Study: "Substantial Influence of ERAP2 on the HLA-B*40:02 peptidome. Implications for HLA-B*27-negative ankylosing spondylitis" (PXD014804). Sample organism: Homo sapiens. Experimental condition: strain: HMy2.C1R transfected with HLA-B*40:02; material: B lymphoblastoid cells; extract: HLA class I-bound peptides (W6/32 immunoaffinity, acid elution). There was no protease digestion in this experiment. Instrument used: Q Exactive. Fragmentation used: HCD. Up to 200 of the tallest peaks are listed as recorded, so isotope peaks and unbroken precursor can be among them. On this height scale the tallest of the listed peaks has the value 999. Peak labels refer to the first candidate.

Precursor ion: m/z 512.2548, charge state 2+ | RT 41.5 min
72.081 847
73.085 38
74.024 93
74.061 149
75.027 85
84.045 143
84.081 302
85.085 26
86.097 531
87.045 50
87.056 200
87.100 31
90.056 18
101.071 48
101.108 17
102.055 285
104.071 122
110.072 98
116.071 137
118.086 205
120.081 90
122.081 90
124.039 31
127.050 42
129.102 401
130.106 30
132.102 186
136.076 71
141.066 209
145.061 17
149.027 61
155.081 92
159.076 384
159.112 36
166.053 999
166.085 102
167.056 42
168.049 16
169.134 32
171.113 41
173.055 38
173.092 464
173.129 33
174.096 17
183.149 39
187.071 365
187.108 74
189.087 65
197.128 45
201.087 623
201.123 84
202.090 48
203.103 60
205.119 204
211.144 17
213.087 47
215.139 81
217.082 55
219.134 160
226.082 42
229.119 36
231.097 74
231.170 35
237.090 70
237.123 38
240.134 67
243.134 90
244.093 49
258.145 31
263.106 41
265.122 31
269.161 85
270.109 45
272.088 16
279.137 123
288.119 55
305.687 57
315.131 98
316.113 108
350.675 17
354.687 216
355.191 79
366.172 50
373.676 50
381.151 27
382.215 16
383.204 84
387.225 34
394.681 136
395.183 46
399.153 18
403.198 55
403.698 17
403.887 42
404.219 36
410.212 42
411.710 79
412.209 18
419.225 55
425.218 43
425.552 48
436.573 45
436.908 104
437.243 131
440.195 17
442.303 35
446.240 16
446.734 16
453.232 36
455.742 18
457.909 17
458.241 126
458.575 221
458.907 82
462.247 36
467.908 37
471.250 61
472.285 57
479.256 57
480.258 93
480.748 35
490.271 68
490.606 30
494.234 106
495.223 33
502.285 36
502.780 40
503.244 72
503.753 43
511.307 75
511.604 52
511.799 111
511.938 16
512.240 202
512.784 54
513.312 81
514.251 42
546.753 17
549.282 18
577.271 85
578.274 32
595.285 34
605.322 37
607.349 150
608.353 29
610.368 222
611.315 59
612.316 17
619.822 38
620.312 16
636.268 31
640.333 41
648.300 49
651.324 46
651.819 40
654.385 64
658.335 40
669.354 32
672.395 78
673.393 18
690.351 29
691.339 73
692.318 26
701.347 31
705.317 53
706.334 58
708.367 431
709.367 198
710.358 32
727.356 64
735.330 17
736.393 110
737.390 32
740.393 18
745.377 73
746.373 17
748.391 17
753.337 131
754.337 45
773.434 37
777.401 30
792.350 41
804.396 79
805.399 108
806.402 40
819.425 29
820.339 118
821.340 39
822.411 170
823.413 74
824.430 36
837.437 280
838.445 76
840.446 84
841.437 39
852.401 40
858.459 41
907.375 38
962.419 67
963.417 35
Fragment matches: 74.061: imm T, 84.045: imm E-H2O, 84.081: imm K-NH3, 85.085: imm K-NH3+i, 86.097: imm L/I, 87.100: imm L/I+i, 101.108: imm K, 102.055: imm E, 159.076: a2, 166.053: y1, 167.056: y1+i, 187.071: b2, 215.139: y2-CH4SO, 270.109: b3-H2O, 279.137: y2, 288.119: b3, 366.172: y3, 387.225: y7-CH4SO(2+), 399.153: b4-H2O, 410.212: y7-H2O(2+), 419.225: y7(2+), 442.303: int. KLSI, 479.256: y4, 480.258: p-CH4SO(2+), 503.244: p-H2O(2+), 607.349: y5, 608.353: y5+i, 640.333: b6-H2O, 658.335: b6, 672.395: y6-CH4SO, 673.393: y6-CH4SO+i, 727.356: b7-H2O, 736.393: y6, 737.390: y6+i, 745.377: b7, 819.425: y7-H2O, 837.437: y7, 838.445: y7+i, 840.446: b8-H2O, 841.437: b8-NH3, 858.459: b8
Best match: GETEKLSIM(+15.99)
Estimated confidence: 0.99
Next best: n/a
Theoretical neutral mass: 1022.4954 Da | Precursor error: -0.4 ppm | Protein: Importin subunit alpha-1 (KPNA2, P52292) | Protein positions: 455-463 | Taxon: Homo sapiens | Neutral mass: 1022.495 Da